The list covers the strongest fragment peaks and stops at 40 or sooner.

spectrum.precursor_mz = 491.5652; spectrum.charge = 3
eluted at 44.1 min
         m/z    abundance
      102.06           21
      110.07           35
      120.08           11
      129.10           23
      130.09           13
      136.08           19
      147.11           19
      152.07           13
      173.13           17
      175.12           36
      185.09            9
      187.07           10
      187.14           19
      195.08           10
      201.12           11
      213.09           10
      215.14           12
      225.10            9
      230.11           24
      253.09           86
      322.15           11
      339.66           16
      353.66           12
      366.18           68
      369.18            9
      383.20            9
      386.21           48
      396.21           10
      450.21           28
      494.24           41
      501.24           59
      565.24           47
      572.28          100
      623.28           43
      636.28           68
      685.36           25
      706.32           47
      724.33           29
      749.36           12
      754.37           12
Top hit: DHIQETLADQM(ox)R (99%)
Precursor mass error: +0.8 ppm
Residues the ladder does not order: D1-H2
Peak annotations: 102.06 is imm E, 110.07 is imm H, 175.12 is y1, 187.07 is AD internal, 187.14 is TL-CO internal, 215.14 is TL internal, 225.10 is a2, 253.09 is b2, 322.15 is y2, 353.66 is b6-H2O^2, 366.18 is b3, 386.21 is y3-CH4SO, 450.21 is y3, 494.24 is b4, 501.24 is y4-CH4SO, 565.24 is y4, 572.28 is y5-CH4SO, 623.28 is b5, 636.28 is y5, 685.36 is y6-CH4SO, 706.32 is b6-H2O, 724.33 is b6, 749.36 is y6

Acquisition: The study covers Caenorhabditis elegans and Homo sapiens. Proteins were cut into peptides with trypsin. Instrument and fragmentation method: Q Exactive HF, HCD.